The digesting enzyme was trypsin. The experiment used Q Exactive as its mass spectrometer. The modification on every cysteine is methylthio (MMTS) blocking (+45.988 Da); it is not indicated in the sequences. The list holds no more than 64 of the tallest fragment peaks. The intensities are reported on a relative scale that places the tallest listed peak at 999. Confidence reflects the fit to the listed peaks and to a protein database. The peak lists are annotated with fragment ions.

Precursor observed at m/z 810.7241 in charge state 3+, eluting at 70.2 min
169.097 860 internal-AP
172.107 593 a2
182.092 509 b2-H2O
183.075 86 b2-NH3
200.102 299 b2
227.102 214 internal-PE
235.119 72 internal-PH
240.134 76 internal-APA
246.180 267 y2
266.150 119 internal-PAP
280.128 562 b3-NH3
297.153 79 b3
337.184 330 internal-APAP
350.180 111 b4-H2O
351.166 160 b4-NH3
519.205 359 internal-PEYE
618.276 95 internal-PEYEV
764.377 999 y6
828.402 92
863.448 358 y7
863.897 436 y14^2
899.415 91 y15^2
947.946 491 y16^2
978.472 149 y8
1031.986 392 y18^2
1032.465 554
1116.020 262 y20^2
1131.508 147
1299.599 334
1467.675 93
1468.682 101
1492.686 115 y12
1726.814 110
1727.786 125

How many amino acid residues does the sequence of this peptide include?
Residue count: 22.

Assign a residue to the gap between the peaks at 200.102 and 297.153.
Measured gap 97.051 versus residue mass 97.053: a match to proline (P).

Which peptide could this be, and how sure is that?
QAPAPAPAPHEQQEDVPEYEVK (near certain, 99%)